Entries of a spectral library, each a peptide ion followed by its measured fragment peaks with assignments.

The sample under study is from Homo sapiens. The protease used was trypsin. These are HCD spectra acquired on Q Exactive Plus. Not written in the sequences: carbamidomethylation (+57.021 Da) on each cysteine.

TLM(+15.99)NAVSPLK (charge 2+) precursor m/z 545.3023
101.071:0.18 / 102.056:0.07 / 110.072:0.52 / 120.081:0.43 / 129.102:0.59 y1-H2O / 130.086:0.26 y1-NH3 / 136.076:0.33 / 143.118:0.10 / 147.113:0.41 y1 / 173.129:0.16 /
175.119:0.29 / 180.102:0.07 / 183.149:0.11 / 185.092:0.07 internal SP / 185.165:0.37 / 186.088:0.07 internal NA / 187.144:1.00 a2 / 199.181:0.16 / 201.124:0.08 / 213.160:0.19 /
215.139:0.17 b2 / 260.197:0.08 y2 / 262.085:0.10 internal M(+15.99)N / 272.173:0.10 / 274.187:0.09 / 357.250:0.39 y3 / 410.245:0.08 / 430.718:0.07 / 444.282:0.37 y4 / 512.788:0.08 /
543.351:0.15 y5 / 614.387:0.12 y6 / 664.271:0.12 / 722.437:0.07 / 728.432:0.24 y7 / 729.445:0.07 / 763.338:0.08 / 811.467:0.29 y8-CH4SO / 875.463:0.22 y8 / 876.448:0.11
Posterior probability: 99%

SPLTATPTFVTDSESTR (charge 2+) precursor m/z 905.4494
120.081:0.10 Imm-F / 129.103:0.15 / 136.076:0.11 / 147.113:0.11 / 157.098:0.14 a2 / 175.119:0.17 y1 / 183.149:0.08 internal PL-CO / 185.092:0.19 b2 / 211.144:0.09 internal PL / 215.139:0.13 internal LT /
280.165:0.15 b3-H2O / 294.181:0.13 internal PLT-H2O / 298.177:0.17 b3 / 312.191:0.06 internal PLT / 332.161:0.08 / 363.200:0.08 y3 / 381.213:0.18 b4-H2O / 399.224:0.11 b4 / 452.250:0.19 b5-H2O / 470.264:0.10 b5 /
535.289:0.07 / 553.299:0.11 b6-H2O / 571.307:0.06 b6 / 579.275:0.25 y5 / 678.302:0.10 / 764.391:0.12 / 777.390:0.06 / 795.349:0.11 y7 / 894.422:0.10 y8 / 896.440:0.07 precursor-H2O(2+) /
1033.501:0.13 / 1041.481:0.07 y9 / 1046.520:0.07 / 1048.506:0.10 / 1132.565:0.08 / 1142.527:0.06 y10 / 1239.586:1.00 y11 / 1340.633:0.30 y12 / 1411.669:0.16 y13 / 1512.719:0.13 y14
Posterior probability: 99%

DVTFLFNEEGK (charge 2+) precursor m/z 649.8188
102.056:0.10 Imm-E / 120.081:0.47 Imm-F / 129.103:0.36 y1-H2O / 130.065:0.14 / 130.086:0.08 y1-NH3 / 136.076:0.16 / 147.113:0.13 y1 / 169.134:0.18 / 173.128:0.08 / 175.119:0.13 /
187.108:1.00 a2 / 204.134:0.17 y2 / 215.103:0.38 b2 / 215.138:0.10 / 221.128:0.42 internal TF-CO / 243.135:0.15 / 244.093:0.09 internal NE / 244.166:0.21 / 249.123:0.22 internal TF / 262.118:0.09 internal FN /
298.140:0.32 b3-H2O / 312.156:0.15 / 315.166:0.14 y3-H2O / 316.149:0.15 b3 / 333.177:0.11 y3 / 390.202:0.16 / 440.286:0.09 / 444.211:0.09 y4-H2O / 445.209:0.12 b4-H2O / 462.220:0.10 y4 /
534.268:0.08 / 574.330:0.13 / 576.262:0.20 y5 / 687.414:0.13 / 723.330:0.46 y6 / 786.482:0.08 / 836.415:0.49 y7 / 901.505:0.18 / 983.484:0.14 y8 / 1084.540:0.12 y9
Posterior probability: 99%